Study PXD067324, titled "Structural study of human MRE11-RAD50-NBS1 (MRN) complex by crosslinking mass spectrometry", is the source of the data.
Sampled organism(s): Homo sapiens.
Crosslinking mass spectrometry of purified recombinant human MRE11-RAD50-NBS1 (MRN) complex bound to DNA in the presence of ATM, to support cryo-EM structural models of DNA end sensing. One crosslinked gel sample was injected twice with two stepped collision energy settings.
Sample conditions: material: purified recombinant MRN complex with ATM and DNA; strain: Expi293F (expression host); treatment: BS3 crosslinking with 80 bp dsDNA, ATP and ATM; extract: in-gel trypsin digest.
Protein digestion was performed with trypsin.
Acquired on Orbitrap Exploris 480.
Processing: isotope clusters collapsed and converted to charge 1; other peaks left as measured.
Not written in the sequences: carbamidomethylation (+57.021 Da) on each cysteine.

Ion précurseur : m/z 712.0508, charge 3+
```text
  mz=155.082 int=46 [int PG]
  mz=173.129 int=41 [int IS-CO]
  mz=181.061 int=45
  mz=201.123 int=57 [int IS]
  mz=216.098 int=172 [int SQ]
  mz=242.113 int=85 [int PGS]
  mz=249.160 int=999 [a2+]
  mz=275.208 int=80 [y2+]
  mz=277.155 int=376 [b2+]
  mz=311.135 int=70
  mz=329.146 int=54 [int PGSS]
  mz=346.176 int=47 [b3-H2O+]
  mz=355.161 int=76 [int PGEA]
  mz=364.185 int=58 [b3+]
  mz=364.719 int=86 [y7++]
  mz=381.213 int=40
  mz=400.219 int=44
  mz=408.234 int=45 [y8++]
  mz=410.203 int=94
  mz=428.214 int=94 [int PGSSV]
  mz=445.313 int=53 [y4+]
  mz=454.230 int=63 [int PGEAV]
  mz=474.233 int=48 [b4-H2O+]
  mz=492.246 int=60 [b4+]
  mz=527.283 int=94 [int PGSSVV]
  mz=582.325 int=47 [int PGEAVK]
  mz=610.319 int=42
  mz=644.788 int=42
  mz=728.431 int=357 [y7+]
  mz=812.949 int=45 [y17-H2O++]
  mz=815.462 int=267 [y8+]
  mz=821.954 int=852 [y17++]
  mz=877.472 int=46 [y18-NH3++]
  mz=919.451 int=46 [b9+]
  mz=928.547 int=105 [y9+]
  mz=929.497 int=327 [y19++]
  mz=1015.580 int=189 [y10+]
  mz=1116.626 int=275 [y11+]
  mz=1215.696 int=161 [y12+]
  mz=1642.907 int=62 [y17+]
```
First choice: YISQPGSSVVTSLSPGEAVKK
Conf.: high
Formula: C94H156N24O32
Monoisotopic mass: 2133.1317 Da
Explained intensity: 93%
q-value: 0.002